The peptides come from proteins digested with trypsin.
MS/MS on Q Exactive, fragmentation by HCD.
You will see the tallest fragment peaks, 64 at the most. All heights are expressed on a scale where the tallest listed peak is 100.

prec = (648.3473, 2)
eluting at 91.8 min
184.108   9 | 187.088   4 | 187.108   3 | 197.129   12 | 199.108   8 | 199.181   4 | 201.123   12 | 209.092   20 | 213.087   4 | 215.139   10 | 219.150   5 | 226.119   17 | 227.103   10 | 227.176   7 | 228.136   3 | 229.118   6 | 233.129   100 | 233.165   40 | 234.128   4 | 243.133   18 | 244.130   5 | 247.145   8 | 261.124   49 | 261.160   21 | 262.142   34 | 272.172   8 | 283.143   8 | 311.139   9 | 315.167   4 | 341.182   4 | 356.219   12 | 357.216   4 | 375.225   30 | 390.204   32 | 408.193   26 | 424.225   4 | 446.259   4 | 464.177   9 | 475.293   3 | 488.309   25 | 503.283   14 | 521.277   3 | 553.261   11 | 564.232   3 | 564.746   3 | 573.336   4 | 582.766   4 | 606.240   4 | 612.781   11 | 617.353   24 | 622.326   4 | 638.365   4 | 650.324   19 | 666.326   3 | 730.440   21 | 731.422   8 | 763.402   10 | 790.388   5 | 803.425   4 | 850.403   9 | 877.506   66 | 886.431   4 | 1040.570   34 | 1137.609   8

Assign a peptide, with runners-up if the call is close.
SAPYFLEILDK
Confidence in the match: high, 99%

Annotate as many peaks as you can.
228.136 a_3; 244.130 y_2-H2O; 262.142 y_2; 356.219 int. LEI; 357.216 y_3-H2O; 375.225 y_3; 390.204 int. FLE; 408.193 int. PYF; 424.225 int. YFL; 488.309 y_4; 521.277 int. PYFL; 617.353 y_5; 650.324 int. PYFLE; 730.440 y_6; 763.402 int. PYFLEI; 877.506 y_7; 1040.570 y_8

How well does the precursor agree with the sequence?
Theoretical m/z = 648.3477, thus error = -0.7 ppm.

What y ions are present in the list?
y2, y3, y4, y5, y6, y7 and y8.

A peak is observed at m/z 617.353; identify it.
Identity of m/z 617.353: y_5 - the last 5 residues (EILDK), charge 1+.

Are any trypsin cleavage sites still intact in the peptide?
Missed cleavages: none.